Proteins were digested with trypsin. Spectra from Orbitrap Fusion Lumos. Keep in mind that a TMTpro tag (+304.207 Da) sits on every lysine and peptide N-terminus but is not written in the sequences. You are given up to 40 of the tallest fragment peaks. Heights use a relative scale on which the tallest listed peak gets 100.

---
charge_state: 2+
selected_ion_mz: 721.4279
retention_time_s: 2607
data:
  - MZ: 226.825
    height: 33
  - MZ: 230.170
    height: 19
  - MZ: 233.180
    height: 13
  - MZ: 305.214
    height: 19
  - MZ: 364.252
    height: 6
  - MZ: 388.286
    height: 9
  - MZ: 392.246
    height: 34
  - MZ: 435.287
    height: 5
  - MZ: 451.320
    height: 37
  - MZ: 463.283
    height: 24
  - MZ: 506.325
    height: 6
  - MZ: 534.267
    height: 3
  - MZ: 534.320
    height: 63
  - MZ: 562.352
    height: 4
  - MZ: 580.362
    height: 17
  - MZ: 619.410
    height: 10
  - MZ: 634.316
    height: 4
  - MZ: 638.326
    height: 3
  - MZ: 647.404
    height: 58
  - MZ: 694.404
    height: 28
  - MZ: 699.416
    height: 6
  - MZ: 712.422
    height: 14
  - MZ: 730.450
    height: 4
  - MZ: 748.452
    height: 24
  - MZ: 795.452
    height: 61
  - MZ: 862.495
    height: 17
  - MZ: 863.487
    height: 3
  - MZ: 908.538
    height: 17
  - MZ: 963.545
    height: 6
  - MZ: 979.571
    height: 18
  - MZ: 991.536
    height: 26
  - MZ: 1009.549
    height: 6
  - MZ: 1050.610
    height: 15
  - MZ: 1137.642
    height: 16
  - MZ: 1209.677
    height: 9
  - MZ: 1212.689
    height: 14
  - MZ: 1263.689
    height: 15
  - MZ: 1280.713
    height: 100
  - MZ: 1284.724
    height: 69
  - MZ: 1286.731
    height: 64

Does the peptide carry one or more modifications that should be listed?
Nope.

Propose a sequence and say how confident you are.
1) SAAITNEK 99%

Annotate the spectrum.
mz,ion
305.214,intact tag
364.252,a1
392.246,b1
435.287,a2
451.320,y1
463.283,b2
506.325,a3
534.320,b3
562.352,y2-H2O
580.362,y2
619.410,a4
647.404,b4
694.404,y3
712.422,p-H2O++
748.452,b5
795.452,y4
862.495,b6
908.538,y5
963.545,a7
979.571,y6
991.536,b7
1050.610,y7

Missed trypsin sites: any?
No.

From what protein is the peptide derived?
Fumarate hydratase class II (fumC, Q6MNE0), residues 57 to 64.

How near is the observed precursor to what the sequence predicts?
Error -1.4 ppm vs. calculated m/z 721.4289.